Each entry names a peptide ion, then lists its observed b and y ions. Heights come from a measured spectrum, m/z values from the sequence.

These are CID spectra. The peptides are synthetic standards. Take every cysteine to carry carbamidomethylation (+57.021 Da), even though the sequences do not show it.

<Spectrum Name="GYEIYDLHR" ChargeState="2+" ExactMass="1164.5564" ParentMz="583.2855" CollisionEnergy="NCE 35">
<mass>175.119 221.092 312.178 350.135 352.180 408.722 425.262 463.219 473.243 496.230 540.289 554.775 626.282 703.352 741.309 816.436 854.393 945.479 991.452</mass>
<intensity>4 26 11 36 2 10 19 11 20 1 33 5 5 100 5 51 4 19 13</intensity>
<assignment>"y1" "b2" "y2" "b3" "y5^2+" "y6^2+" "y3" "b4" "y7^2+" "b8^2+" "y4" "y8^2+" "b5" "y5" "b6" "y6" "b7" "y7" "b8"</assignment>
</Spectrum>

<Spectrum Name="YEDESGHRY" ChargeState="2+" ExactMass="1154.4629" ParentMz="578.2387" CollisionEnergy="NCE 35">
<mass>182.081 293.113 310.151 338.182 374.672 408.140 432.186 475.241 487.702 496.707 532.263 537.183 619.295 624.215 681.236 748.337 818.295 863.364 974.396 992.407</mass>
<intensity>1 38 5 26 4 31 65 19 80 61 45 10 68 3 2 40 15 100 3 9</intensity>
<assignment>"y1" "b2" "y5^2+" "y2" "y6^2+" "b3" "y7^2+" "y3" "b8^2+" "y8^2+" "y4" "b4" "y5" "b5" "b6" "y6" "b7" "y7" "b8" "y8"</assignment>
</Spectrum>

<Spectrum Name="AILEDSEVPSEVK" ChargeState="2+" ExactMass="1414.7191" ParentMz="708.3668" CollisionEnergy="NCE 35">
<mass>246.181 298.213 375.224 427.255 437.729 462.256 495.243 542.282 559.309 616.306 629.314 658.377 672.848 758.357 787.420 857.425 874.452 954.478 989.479 1041.510 1118.521 1170.552 1231.605 1269.621</mass>
<intensity>2 4 1 5 1 2 1 6 100 31 5 23 1 16 8 66 11 1 19 1 15 4 9 5</intensity>
<assignment>"y2" "b3" "y3" "b4" "y8^2+" "y4" "y9^2+" "b5" "y5" "y11^2+" "b6" "y6" "y12^2+" "b7" "y7" "b8" "y8" "b9" "y9" "b10" "y10" "b11" "y11" "b12"</assignment>
</Spectrum>

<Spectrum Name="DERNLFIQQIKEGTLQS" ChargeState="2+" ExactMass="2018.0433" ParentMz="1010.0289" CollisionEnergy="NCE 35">
<mass>347.193 401.178 438.245 448.240 502.275 505.262 508.762 515.221 566.304 572.791 628.305 629.333 634.304 693.380 696.380 757.902 762.399 775.373 786.412 809.944 836.936 875.483 888.457 893.478 957.508 1003.542 1016.516 1131.600 1144.575 1244.684 1257.659 1385.754 1391.753 1504.837 1514.796 1571.818 1618.880 1672.865 1774.981 1785.949 1904.024 1914.008</mass>
<intensity>1 5 1 1 1 2 1 6 1 1 14 6 6 1 1 11 39 36 5 1 4 18 100 4 42 1 31 11 41 12 84 42 7 2 14 2 2 1 1 2 1 1</intensity>
<assignment>"y3" "b3" "y8^2+" "y4" "y9^2+" "y5" "b8^2+" "b4" "y10^2+" "b9^2+" "b5" "b10^2+" "y6" "b11^2+" "y12^2+" "b12^2+" "y7" "b6" "b13^2+" "y14^2+" "b14^2+" "y8" "b7" "b15^2+" "b16^2+" "y9" "b8" "y10" "b9" "y11" "b10" "b11" "y12" "y13" "b12" "b13" "y14" "b14" "y15" "b15" "y16" "b16"</assignment>
</Spectrum>

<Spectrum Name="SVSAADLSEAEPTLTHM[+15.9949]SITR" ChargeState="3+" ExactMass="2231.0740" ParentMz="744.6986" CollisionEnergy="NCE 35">
<mass>274.140 276.167 312.163 345.177 389.251 416.214 431.216 476.283 487.758 531.241 538.282 586.808 623.318 644.325 651.330 686.848 731.357 751.369 760.377 794.885 805.389 851.427 860.400 861.425 908.941 922.423 931.437 944.459 974.509 979.978 1023.494 1029.488 1060.479 1075.556 1157.532 1172.609 1258.580 1301.652 1372.689</mass>
<intensity>1 1 1 2 1 2 1 1 1 2 1 11 1 3 5 12 2 1 1 39 1 15 1 2 37 1 1 33 1 16 100 1 1 1 1 2 1 1 1</intensity>
<assignment>"b3" "y2" "y5^2+" "b4" "y3" "b5" "y7^2+" "y4" "y8^2+" "b6" "y9^2+" "y10^2+" "y5" "b7" "y11^2+" "y12^2+" "b8" "y13^2+" "y6" "y14^2+" "b16^2+" "y15^2+" "b9" "y7" "y16^2+" "b18^2+" "b10" "y17^2+" "y8" "y18^2+" "y19^2+" "b20^2+" "b11" "y9" "b12" "y10" "b13" "y11" "y12"</assignment>
</Spectrum>

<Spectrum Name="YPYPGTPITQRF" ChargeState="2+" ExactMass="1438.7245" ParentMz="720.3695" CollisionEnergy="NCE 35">
<mass>261.123 322.187 381.219 424.187 431.743 450.246 460.253 508.780 521.239 551.294 578.261 590.311 637.830 638.838 664.378 679.309 761.430 776.361 862.478 889.445 919.500 990.493 1016.552 1118.552 1179.616 1274.653 1276.668</mass>
<intensity>9 1 2 20 1 2 1 28 1 7 1 55 5 6 1 4 40 1 4 2 10 1 100 1 14 1 1</intensity>
<assignment>"b2" "y2" "y6^2+" "b3" "y7^2+" "y3" "y8^2+" "y9^2+" "b4" "y4" "b5" "y10^2+" "b11^2+" "y11^2+" "y5" "b6" "y6" "b7" "y7" "b8" "y8" "b9" "y9" "b10" "y10" "b11" "y11"</assignment>
</Spectrum>

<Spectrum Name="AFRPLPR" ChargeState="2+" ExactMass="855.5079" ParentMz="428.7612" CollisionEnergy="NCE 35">
<mass>175.119 219.113 241.658 272.172 293.179 319.708 341.705 375.214 385.256 393.243 472.267 482.309 585.351 638.410 682.404 785.478</mass>
<intensity>9 7 1 8 1 5 2 28 9 4 2 100 40 4 9 1</intensity>
<assignment>"y1" "b2" "y4^2+" "y2" "b5^2+" "y5^2+" "b6^2+" "b3" "y3" "y6^2+" "b4" "y4" "b5" "y5" "b6" "y6"</assignment>
</Spectrum>

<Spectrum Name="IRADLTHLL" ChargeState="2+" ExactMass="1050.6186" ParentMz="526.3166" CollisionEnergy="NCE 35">
<mass>242.150 245.186 270.192 341.230 382.245 391.724 404.227 456.257 460.769 469.775 483.293 569.341 596.377 670.388 711.404 782.441 807.447 920.531 938.542</mass>
<intensity>1 4 1 1 15 1 100 8 87 15 2 3 4 14 1 1 21 1 1</intensity>
<assignment>"y4^2+" "y2" "b2" "b3" "y3" "y7^2+" "b7^2+" "b4" "b8^2+" "y8^2+" "y4" "b5" "y5" "b6" "y6" "y7" "b7" "b8" "y8"</assignment>
</Spectrum>